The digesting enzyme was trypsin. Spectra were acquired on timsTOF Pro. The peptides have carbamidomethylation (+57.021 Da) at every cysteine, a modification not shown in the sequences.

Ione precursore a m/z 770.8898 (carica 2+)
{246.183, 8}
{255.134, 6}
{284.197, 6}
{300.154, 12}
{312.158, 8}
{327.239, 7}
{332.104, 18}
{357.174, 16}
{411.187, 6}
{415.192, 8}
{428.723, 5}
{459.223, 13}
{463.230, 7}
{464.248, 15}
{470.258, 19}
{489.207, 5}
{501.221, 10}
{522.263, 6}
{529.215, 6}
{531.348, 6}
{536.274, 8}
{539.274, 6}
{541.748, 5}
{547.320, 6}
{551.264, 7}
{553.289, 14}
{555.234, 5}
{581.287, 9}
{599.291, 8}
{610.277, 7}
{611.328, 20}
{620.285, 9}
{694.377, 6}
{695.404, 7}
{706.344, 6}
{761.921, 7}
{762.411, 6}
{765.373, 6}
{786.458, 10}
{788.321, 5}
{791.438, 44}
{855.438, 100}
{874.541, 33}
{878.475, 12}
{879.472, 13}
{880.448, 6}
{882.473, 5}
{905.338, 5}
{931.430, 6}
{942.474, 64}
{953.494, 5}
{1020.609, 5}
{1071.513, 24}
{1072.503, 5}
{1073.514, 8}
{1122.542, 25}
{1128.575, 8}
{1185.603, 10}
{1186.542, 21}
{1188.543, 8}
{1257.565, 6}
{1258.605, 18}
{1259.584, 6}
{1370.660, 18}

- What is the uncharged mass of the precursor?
  1539.765 Da; that is (m/z − 1.00728) times 2.

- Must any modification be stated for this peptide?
  Yes, report oxidation on M12.

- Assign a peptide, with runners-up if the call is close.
  LGLADESPFFAM(ox)VK, 99%

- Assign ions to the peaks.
  855.44 y7 | 942.47 y8 | 791.44 y7-CH4SO | 1122.54 y10-CH4SO | 1071.51 y9 | 1186.54 y10 | 611.33 y5 | 470.26 b5 | 1370.66 y12 | 357.17 GLAD internal | 464.25 y4 | 879.47 y8-CH4SO iso1 | 878.48 y8-CH4SO | 300.15 LAD internal | 581.29 b6-H2O | 620.29 y11-H2O 2+ | 246.18 y2 | 463.23 y8-NH3 2+ | 765.37 b8-H2O | 547.32 y5-CH4SO | 284.20 b3 | 1257.57 y11